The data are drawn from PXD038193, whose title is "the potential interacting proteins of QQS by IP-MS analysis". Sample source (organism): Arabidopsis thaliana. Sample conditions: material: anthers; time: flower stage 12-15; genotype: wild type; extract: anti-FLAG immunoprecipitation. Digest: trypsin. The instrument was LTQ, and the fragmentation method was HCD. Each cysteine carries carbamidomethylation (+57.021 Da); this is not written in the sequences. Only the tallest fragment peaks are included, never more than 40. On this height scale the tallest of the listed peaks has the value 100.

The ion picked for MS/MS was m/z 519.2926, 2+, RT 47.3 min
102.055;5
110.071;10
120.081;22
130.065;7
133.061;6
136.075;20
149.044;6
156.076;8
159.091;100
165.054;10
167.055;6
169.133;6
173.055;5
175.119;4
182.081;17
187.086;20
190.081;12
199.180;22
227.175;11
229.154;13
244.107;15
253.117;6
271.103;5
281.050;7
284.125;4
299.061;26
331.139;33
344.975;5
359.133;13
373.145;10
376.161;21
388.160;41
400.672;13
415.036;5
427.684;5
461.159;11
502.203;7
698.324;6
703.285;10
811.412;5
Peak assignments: {"imm H": 110.071, "y1+": 156.076, "imm W": 159.091, "a2+": 199.180, "b2+": 227.175, "y5+": 698.324, "y6+": 811.412}
ID: LIIWDLQH
Confidence: 35%
Also possible: LIIFGGDFR, probability 15%; anything else, probability 50%